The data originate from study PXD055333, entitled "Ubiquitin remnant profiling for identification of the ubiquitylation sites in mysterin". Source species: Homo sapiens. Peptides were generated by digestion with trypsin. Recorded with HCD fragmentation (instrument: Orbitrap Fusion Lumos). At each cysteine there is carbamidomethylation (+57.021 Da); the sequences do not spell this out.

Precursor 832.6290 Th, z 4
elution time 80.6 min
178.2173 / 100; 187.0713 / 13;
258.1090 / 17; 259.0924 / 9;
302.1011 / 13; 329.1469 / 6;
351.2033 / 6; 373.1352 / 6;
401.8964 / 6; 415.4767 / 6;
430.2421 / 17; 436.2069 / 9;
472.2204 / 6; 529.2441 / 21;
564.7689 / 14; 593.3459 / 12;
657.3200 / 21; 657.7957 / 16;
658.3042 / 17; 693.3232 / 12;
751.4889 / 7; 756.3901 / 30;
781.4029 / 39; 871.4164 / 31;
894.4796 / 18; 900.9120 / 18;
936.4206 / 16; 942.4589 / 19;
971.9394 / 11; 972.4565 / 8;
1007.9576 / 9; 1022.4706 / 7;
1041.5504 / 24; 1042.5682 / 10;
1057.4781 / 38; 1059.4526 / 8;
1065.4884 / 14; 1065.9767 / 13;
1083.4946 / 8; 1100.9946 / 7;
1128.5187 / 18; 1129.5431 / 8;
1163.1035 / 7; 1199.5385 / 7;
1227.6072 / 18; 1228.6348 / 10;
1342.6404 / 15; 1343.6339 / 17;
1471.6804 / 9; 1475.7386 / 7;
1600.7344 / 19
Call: LREEEVDADAADAAAAEEEDGEFLGMK[GG]GFK - firm
Mods: a diglycine remnant of ubiquitin on K27; Mass error: -0.5 ppm; Explained intensity: 65%; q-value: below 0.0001; Protein's organism: Homo sapiens; Order taken from the database: L1-E5, A16-E17, G21-E22, G25-M26, G28-K30
Peak assignments:
178.2173 / 100 = none; 187.0713 / 13 = internal DA;
258.1090 / 17 = internal ADA; 259.0924 / 9 = internal EE;
302.1011 / 13 = internal DAD; 329.1469 / 6 = internal ADAA;
351.2033 / 6 = y3+; 373.1352 / 6 = internal DADA;
401.8964 / 6 = none; 415.4767 / 6 = none;
430.2421 / 17 = none; 436.2069 / 9 = b7++;
472.2204 / 6 = none; 529.2441 / 21 = b9++;
564.7689 / 14 = b10++; 593.3459 / 12 = y4+;
657.3200 / 21 = b5+; 657.7957 / 16 = b12++;
658.3042 / 17 = none; 693.3232 / 12 = b13++;
751.4889 / 7 = none; 756.3901 / 30 = b6+;
781.4029 / 39 = y6+; 871.4164 / 31 = b7+;
894.4796 / 18 = y7+; 900.9120 / 18 = y15++;
936.4206 / 16 = y16++; 942.4589 / 19 = b8+;
971.9394 / 11 = y17++; 972.4565 / 8 = none;
1007.9576 / 9 = none; 1022.4706 / 7 = none;
1041.5504 / 24 = y8+; 1042.5682 / 10 = none;
1057.4781 / 38 = b9+; 1059.4526 / 8 = none;
1065.4884 / 14 = none; 1065.9767 / 13 = none;
1083.4946 / 8 = none; 1100.9946 / 7 = none;
1128.5187 / 18 = b10+; 1129.5431 / 8 = none;
1163.1035 / 7 = none; 1199.5385 / 7 = b11+;
1227.6072 / 18 = y10+; 1228.6348 / 10 = none;
1342.6404 / 15 = y11+; 1343.6339 / 17 = y11+ isotope;
1471.6804 / 9 = y12+; 1475.7386 / 7 = none;
1600.7344 / 19 = y13+